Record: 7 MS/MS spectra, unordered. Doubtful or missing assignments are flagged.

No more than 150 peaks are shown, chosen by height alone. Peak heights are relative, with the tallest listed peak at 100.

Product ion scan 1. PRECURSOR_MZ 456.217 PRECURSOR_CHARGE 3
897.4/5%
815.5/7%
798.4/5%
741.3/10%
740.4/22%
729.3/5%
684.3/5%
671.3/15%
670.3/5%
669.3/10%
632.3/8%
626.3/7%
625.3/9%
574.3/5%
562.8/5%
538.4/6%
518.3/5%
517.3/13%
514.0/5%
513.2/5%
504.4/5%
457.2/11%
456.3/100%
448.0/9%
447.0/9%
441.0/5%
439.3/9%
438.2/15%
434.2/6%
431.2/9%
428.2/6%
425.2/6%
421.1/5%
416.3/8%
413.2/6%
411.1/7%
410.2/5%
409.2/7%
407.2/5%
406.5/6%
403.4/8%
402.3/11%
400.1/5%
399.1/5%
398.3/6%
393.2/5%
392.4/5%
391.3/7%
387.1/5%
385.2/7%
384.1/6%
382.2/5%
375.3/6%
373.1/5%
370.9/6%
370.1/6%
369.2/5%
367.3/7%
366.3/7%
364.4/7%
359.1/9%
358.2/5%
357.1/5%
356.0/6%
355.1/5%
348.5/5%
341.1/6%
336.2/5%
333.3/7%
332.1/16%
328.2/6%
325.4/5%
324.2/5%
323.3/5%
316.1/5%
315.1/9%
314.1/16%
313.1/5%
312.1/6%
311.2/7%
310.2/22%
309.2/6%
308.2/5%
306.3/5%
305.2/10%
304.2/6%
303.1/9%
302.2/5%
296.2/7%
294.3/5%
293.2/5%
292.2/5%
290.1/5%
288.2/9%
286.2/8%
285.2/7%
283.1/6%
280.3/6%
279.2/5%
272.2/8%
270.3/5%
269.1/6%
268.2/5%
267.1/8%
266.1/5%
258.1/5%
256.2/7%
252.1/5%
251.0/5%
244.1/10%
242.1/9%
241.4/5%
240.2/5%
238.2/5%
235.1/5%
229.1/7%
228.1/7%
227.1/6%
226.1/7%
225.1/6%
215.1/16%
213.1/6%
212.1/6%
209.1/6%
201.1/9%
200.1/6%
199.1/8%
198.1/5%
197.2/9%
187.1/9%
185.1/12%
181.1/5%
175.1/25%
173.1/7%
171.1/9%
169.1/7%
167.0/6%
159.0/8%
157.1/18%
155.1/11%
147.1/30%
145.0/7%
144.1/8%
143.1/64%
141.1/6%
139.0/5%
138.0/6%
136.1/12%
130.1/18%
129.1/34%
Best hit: SGVKVS(ph)PDDVQR [95%]
Elemental formula: C53H92N17O23P | Species: Mus musculus
Explained peaks: 175.1: y(1) | 244.1: b(3) | 303.1: y(2) | 402.3: y(3) | 517.3: y(4) | 518.3: y(4) M+1 | 632.3: y(5) | 729.3: y(6) | 798.4: y(7)-H3PO4 | 897.4: y(8)-H3PO4

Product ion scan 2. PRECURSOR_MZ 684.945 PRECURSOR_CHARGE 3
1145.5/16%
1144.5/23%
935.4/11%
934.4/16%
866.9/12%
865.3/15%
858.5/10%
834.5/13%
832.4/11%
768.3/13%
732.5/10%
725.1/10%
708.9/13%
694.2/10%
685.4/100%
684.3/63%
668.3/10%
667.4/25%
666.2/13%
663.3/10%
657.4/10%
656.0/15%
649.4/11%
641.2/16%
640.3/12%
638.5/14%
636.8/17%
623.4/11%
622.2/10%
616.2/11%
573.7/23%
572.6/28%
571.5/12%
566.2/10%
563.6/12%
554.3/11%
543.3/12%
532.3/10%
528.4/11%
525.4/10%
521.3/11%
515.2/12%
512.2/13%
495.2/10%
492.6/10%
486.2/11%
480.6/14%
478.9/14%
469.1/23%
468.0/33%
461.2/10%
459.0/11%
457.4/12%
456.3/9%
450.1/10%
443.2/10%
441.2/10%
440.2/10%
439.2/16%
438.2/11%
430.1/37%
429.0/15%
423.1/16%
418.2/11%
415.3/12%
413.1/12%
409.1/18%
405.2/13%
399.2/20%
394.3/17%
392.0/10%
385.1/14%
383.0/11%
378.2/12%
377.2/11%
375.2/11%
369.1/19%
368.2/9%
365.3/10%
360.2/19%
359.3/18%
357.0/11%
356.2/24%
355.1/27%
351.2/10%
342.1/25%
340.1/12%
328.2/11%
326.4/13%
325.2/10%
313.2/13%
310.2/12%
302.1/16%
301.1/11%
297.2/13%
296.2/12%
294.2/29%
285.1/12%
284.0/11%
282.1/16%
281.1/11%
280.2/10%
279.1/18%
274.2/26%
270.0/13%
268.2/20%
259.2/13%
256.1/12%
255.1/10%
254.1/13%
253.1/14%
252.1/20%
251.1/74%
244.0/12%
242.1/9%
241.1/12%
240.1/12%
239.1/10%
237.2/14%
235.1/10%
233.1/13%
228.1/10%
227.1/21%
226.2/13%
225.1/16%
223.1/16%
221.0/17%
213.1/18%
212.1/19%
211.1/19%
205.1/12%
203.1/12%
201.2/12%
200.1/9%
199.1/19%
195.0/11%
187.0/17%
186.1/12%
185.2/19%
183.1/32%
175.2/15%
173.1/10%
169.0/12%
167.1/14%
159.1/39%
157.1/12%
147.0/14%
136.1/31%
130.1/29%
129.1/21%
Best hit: unidentified

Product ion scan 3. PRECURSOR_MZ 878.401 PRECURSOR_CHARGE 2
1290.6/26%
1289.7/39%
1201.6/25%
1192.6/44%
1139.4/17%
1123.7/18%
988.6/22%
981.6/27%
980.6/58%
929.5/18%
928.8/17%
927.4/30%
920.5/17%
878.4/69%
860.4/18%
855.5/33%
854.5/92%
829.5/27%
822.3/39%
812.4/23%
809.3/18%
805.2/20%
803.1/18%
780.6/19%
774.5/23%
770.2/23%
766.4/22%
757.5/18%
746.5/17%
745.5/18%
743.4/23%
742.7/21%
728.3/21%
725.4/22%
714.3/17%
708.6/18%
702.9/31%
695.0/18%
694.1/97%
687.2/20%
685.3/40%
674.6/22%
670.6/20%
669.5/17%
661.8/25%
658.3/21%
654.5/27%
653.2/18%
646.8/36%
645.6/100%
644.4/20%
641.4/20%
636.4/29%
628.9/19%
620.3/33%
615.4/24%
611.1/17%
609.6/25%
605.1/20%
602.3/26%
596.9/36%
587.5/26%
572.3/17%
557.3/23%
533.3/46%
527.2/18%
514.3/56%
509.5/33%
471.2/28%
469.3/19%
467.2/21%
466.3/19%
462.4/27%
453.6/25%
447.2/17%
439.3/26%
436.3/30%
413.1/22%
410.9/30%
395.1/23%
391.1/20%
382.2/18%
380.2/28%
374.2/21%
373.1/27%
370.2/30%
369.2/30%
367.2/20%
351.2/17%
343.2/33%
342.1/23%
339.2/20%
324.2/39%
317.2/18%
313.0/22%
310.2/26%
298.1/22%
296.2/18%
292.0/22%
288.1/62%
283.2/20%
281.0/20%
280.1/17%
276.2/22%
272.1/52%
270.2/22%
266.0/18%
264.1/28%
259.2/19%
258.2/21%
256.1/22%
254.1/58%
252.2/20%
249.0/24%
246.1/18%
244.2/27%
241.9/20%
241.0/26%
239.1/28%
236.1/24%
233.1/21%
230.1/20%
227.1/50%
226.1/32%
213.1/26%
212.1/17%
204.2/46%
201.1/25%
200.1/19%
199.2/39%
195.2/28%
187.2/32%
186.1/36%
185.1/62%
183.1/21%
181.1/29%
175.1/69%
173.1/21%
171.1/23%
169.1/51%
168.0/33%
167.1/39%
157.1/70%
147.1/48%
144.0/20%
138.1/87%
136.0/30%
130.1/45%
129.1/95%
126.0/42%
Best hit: SPSPPPDGS(ph)PAATPEIR [90%]; alternatively SPSPPPDGSPAAT(ph)PEIR [10%]
Positional isomers that this scan does not fully resolve.
Elemental formula: C72H115N20O29P | Species: Mus musculus
Explained peaks for the first candidate: 157.1: a(2) | 167.1: b(2)-H2O | 175.1: y(1) | 185.1: b(2) | 244.2: a(3) | 254.1: b(3)-H2O | 270.2: y(2)-H2O | 272.1: b(3) | 288.1: y(2) | 351.2: b(4)-H2O | 369.2: b(4) | 466.3: b(5) | 514.3: y(4) | 615.4: y(5) | 757.5: y(7) | 829.5: precursor-H3PO4++ | 854.5: y(8) | 855.5: y(8) M+1 | 980.6: y(10)-H3PO4 | 981.6: y(10)-H3PO4 M+1 | 1192.6: y(12)-H3PO4 | 1289.7: y(13)-H3PO4 | 1290.6: y(12)

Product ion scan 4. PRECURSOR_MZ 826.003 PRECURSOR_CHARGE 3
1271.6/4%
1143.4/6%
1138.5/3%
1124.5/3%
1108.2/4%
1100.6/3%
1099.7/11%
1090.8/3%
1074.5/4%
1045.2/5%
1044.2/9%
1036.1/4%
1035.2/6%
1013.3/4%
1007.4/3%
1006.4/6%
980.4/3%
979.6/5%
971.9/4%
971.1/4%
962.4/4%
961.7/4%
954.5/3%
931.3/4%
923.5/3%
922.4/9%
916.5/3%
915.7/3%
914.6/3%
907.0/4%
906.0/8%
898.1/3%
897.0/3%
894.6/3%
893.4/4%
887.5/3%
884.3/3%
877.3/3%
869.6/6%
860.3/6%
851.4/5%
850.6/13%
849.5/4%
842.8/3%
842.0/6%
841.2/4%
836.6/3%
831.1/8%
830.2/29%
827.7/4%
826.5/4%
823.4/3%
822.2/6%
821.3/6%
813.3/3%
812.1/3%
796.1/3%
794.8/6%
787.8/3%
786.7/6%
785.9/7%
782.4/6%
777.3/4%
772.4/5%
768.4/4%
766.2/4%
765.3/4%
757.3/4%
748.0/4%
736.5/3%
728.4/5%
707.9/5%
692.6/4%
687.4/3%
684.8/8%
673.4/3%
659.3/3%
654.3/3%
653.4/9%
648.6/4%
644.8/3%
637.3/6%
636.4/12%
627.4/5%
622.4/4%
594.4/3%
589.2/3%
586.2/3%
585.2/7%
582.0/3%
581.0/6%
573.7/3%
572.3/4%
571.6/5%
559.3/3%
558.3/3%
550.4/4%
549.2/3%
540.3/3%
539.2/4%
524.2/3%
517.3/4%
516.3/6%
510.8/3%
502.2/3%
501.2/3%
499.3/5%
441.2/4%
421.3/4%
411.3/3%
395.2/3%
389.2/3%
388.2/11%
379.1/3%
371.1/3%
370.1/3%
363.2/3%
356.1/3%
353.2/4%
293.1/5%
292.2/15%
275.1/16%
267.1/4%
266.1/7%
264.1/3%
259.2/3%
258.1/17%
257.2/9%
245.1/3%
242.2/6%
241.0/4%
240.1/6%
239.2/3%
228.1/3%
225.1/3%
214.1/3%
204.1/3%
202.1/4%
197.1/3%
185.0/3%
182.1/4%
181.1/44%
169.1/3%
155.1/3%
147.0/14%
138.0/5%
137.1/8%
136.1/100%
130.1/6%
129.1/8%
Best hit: YQEDSDPERS(ph)DYEEHQLQK [90%]; alternatively YQEDS(ph)DPERSDYEEHQLQK [5%]
Positional isomers that this scan does not fully resolve.
Elemental formula: C100H147N28O44P | Species: Mus musculus
Explained peaks for the first candidate: 129.1: y(1)-H2O | 136.1: Y immonium | 147.0: y(1) | 257.2: y(2)-H2O | 258.1: y(2)-NH3 | 264.1: a(2) | 275.1: y(2) | 292.2: b(2) | 388.2: y(3) | 389.2: y(3) M+1 | 516.3: y(4) | 636.4: y(5)-NH3 | 637.3: y(5)-NH3 M+1 | 653.4: y(5) | 654.3: y(5) M+1 | 782.4: y(6) | 922.4: y(15)-H3PO4++ | 1044.2: y(17)-H3PO4++ | 1074.5: y(8)

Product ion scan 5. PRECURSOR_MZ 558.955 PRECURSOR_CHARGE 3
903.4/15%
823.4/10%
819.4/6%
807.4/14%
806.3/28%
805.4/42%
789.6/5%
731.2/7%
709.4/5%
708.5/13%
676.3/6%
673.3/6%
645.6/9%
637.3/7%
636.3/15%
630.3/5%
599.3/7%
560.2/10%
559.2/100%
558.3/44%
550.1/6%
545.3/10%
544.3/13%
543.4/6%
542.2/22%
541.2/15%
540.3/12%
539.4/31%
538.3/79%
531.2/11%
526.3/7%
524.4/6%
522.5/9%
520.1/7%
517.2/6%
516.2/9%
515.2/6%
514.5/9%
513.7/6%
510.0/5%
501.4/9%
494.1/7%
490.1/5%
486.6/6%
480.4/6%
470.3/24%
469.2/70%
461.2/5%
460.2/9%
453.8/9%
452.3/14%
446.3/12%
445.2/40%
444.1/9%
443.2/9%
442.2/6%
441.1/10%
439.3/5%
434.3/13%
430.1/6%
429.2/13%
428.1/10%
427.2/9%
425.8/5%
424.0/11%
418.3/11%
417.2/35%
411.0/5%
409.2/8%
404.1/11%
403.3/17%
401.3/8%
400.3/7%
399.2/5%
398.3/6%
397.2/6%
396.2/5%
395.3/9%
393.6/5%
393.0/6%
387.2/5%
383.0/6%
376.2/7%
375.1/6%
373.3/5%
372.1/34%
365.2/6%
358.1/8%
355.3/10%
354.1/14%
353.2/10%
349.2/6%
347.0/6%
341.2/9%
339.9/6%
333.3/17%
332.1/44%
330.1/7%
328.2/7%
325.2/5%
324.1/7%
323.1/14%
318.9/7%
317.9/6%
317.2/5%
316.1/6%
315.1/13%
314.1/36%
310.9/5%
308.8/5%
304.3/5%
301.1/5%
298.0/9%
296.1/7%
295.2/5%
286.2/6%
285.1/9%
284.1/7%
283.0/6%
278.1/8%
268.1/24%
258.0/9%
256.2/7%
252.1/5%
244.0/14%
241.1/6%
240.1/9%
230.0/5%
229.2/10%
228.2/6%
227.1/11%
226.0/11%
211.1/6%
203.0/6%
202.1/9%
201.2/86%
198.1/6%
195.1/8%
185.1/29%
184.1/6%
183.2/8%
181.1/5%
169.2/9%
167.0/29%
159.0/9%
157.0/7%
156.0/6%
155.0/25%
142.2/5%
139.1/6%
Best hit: DLPSFLVPGLPS(ph)PQK [99%]
Elemental formula: C75H120N17O24P | Species: Mus musculus
Explained peaks: 201.2: a(2) | 354.1: y(3)-H2O | 372.1: y(3) | 373.3: y(3) M+1 | 452.3: y(8)++ | 526.3: precursor-H3PO4+++ | 538.3: y(5)-H3PO4 | 539.4: y(5)-H3PO4 M+1 | 542.2: b(5)-H2O | 543.4: b(5)-H2O M+1 | 636.3: y(5) | 637.3: y(5) M+1 | 673.3: b(6) | 903.4: y(8)

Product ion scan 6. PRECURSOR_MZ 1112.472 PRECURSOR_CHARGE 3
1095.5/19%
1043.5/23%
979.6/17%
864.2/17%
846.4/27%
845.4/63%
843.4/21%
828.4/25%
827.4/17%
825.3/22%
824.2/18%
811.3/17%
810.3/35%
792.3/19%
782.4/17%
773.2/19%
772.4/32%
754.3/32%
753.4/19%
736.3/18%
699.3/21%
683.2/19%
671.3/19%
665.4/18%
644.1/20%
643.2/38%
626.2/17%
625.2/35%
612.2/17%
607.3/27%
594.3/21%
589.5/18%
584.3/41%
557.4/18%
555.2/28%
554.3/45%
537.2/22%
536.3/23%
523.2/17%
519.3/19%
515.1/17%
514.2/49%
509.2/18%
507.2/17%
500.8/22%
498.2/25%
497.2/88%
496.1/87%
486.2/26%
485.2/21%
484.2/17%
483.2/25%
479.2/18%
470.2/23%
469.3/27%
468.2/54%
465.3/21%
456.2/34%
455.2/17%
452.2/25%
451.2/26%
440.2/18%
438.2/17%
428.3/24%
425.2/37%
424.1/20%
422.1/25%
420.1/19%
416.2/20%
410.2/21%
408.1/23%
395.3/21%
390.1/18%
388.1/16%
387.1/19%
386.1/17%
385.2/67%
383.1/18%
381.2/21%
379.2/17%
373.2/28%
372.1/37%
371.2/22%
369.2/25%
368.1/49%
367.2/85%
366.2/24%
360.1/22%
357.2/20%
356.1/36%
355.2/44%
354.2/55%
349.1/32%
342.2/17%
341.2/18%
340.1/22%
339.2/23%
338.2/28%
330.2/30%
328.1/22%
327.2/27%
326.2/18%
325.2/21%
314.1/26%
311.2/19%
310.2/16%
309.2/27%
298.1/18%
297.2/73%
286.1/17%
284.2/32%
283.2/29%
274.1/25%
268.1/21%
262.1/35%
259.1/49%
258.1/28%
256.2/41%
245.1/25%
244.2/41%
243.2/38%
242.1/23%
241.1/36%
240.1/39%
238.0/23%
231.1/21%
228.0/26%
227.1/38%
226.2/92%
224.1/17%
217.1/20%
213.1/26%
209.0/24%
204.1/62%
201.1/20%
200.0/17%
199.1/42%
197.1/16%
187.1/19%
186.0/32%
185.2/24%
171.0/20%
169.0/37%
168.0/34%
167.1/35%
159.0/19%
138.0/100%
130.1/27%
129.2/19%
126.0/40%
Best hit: unidentified

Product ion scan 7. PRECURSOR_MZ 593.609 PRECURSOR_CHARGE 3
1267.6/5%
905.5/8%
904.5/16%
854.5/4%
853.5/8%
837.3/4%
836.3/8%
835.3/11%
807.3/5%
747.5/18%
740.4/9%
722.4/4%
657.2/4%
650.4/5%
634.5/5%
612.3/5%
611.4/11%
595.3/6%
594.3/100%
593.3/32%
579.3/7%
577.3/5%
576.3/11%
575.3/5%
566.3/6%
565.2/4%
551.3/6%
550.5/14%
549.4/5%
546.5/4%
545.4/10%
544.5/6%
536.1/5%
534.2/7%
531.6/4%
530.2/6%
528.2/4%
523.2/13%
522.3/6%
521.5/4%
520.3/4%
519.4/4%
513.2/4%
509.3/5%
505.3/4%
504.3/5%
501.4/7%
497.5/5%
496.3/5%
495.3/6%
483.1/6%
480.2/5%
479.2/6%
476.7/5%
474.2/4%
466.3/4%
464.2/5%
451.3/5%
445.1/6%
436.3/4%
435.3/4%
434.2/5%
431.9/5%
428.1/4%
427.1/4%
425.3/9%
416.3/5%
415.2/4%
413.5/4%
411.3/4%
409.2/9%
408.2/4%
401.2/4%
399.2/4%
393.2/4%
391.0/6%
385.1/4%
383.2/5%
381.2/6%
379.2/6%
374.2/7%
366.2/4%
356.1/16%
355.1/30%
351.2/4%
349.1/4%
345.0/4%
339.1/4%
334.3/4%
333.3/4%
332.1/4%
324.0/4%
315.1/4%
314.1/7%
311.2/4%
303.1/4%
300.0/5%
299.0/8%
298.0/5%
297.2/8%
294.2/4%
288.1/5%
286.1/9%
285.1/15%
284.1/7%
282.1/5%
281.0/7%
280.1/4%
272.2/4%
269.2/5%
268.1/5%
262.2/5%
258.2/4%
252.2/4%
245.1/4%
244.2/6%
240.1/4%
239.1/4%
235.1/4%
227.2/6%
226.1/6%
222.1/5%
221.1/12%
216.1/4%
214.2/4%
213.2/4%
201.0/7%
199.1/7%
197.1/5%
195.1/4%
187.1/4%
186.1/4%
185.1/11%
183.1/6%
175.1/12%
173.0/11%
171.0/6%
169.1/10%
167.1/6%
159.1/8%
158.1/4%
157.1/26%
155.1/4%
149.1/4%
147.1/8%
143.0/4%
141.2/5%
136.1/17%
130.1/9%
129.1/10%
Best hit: no reliable match

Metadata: Source species: Mus musculus. Instrument of acquisition: Orbitrap Fusion Lumos. Expect fragment mass errors of up to 0.5 m/z.